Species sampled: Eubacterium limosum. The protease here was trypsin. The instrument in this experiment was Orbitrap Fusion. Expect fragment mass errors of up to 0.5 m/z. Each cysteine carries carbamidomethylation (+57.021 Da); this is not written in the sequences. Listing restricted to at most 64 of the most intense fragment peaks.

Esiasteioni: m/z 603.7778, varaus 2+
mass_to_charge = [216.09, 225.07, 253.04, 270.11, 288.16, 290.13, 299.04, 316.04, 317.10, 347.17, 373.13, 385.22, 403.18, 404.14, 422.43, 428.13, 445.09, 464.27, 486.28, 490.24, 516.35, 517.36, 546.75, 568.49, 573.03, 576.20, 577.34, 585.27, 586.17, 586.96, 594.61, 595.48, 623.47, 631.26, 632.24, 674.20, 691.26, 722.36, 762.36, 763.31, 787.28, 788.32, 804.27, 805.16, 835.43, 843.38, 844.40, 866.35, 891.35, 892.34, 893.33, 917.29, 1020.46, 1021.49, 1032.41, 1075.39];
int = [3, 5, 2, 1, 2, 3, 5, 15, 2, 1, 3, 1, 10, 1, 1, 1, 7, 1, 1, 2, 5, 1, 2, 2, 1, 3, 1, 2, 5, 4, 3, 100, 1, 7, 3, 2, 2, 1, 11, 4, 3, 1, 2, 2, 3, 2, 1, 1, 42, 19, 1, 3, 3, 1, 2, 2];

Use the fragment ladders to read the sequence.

Given a precursor m/z of 603.7778 and a charge of 2+, the neutral mass equals 1205.541 Da.

The y ions, taken from the C-terminus, build up from water plus a proton (19.018):
y2 290.13: +271.11 = a gap (could be D + R, in either order)
y3 403.18: +113.05 = L/I
y4 516.35: +113.17 = L/I
y5 631.26: +114.91 = D
y6 762.36: +131.10 = M
y7 891.35: +128.99 = E
y8 1020.46: +129.11 = E
From the last y ion up to MH+: 186.09 = W

b ladder, starting at 1.007 for a proton, read from the N-terminus:
b2 316.04: +315.03 = a gap (could be E + W, in either order)
b3 445.09: +129.05 = E
b4 576.20: +131.11 = M
b5 691.26: +115.06 = D
b6 804.27: +113.01 = L/I
b7 917.29: +113.02 = L/I
b8 1032.41: +115.12 = D
Gap between the last b ion and the whole peptide (MH+, less water): 156.13 = R

WEEMDILDR is the matched peptide, and its calculated mass is 1205.539 Da. The steps do not tell L from I, so the letters chosen there are not shown by the ladders.

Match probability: 0.99
Peak identities: y7 891.35, y7 isotope 892.34, b2 316.04, y6 762.36, y3 403.18, y5 631.26, b3 445.09, y4 516.35, b2-17 299.04, y6 isotope 763.31, y8 1020.46, b6-17 787.28, y2 290.13, b4 576.20, b7 917.29, y5 isotope 632.24, a2 288.16, b6 804.27, b5 691.26, b5-17 674.20, b8 1032.41, b6 isotope 805.16, y8 isotope 1021.49, b4 isotope 577.34, y4 isotope 517.36, y3 isotope 404.14, b6-17 isotope 788.32